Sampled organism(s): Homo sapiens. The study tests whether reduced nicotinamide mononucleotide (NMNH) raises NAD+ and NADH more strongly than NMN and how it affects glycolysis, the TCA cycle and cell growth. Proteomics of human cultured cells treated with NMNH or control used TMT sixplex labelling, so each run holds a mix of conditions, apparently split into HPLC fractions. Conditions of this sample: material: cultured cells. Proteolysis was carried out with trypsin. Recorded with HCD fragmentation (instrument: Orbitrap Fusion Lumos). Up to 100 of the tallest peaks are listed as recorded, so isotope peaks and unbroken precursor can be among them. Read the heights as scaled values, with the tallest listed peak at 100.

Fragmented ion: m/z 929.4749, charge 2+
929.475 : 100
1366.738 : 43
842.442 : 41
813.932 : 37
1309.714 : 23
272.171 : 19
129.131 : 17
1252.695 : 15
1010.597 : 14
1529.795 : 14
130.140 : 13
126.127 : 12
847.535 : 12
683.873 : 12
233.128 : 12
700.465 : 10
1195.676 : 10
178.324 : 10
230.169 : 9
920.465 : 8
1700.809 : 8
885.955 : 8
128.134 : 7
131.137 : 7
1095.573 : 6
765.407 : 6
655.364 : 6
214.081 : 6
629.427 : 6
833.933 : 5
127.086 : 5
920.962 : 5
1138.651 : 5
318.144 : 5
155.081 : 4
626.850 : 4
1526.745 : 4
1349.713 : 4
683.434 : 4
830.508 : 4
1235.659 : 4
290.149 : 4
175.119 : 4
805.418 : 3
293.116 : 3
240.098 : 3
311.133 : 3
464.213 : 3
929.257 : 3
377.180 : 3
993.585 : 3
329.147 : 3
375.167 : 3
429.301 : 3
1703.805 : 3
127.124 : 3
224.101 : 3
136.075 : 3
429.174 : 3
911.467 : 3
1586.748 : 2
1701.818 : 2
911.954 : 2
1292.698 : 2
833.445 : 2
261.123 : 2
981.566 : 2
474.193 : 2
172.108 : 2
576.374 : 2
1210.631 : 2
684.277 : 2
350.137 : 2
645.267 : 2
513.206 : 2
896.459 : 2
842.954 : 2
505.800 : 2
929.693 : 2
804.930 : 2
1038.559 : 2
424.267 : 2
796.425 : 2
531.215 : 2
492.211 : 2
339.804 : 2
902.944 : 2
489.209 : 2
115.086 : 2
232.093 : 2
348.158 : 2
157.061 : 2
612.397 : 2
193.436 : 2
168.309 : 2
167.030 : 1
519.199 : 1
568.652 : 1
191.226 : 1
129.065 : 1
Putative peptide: SSGPYGGGGQYFAK[+229.1629]PR [confident, 99%]
Modified residues: a TMT 6/10/11-plex tag on K14 | Molecular formula: C81[13C]4H125N22[15N]O24 | Explained intensity: 83% | Cleavages seen: 15 of 15 | Organism: Homo sapiens | Precursor neutral mass: 1856.935 Da | Order not fixed by the main ion series: none
Marked peaks: precursor++ = 929.475, y11 = 1366.738, y14++ = 842.442, y13++ = 813.932, y10 = 1309.714, y2 = 272.171, reporter = 129.131, y9 = 1252.695, y6 = 1010.597, y12 = 1529.795, reporter = 130.140, reporter = 126.127, y5 = 847.535, y11++ = 683.873, int(PY-CO) = 233.128, y4 = 700.465, y8 = 1195.676, intact tag = 230.169, precursor-H2O++ = 920.465, y15++ = 885.955, reporter = 128.134, reporter = 131.137, y12++ = 765.407, y10++ = 655.364, b3-H2O = 214.081, y3 = 629.427, y14-NH3++ = 833.933, int(GP-CO) = 127.086, precursor-H2O++ M+1 = 920.962, y7 = 1138.651, int(GPY) = 318.144, int(GP) = 155.081, y9++ = 626.850, y11-NH3 = 1349.713, y4-NH3 = 683.434, y5-NH3 = 830.508, y9-NH3 = 1235.659, y1 = 175.119, y13-NH3++ = 805.418, b4-H2O = 311.133, a5 = 464.213, b4 = 329.147, int(GPYG) = 375.167, int(AK[+229.1629]) = 429.301, reporter = 127.124, immonium Y = 136.075, y10-NH3 = 1292.698, int(PY) = 261.123, b5-H2O = 474.193, int(FAK[+229.1629]) = 576.374, b8-H2O = 645.267, b6-H2O = 531.215, b5 = 492.211, int(PYGGGG) = 489.209, b3 = 232.093, b2-H2O = 157.061, y3-NH3 = 612.397